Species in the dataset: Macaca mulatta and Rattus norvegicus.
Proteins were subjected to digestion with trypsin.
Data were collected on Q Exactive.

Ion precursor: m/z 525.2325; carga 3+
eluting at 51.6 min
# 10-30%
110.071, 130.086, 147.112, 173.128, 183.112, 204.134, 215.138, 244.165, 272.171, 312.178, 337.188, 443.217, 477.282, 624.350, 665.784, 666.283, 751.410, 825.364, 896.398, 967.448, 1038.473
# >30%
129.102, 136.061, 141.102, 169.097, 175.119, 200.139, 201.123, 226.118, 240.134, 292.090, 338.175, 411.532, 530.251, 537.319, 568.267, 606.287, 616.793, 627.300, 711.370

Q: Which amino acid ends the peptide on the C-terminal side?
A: R (arginine).

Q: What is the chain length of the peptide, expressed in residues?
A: A total of 15 residues.

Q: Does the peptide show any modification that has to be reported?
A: Yes. Modification entry: phosphorylation on S10.

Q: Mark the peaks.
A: 175.119 = y1 +R | 312.178 = y2 +H | 443.217 = y3 +M | 530.251 = y4 +S | 627.300 = y5 +P | 665.784 = y12++ | 825.364 = y7-H3PO4 | 896.398 = y8-H3PO4 | 967.448 = y9-H3PO4 | 1038.473 = y10-H3PO4 | 568.267 = y11-H3PO4++ | 616.793 = y12-H3PO4++ | 226.118 = b3-H2O | 240.134 = internal-PAA | 337.188 = internal-PPAA | 110.071 = imm(H) | 666.283 = y12++ 13C

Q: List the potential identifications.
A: GSVPPAAAES(ph)PSMHR [99%]

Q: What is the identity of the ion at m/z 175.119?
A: The annotation at m/z 175.119 is y1, which stands for the last residue (R), charge 1+.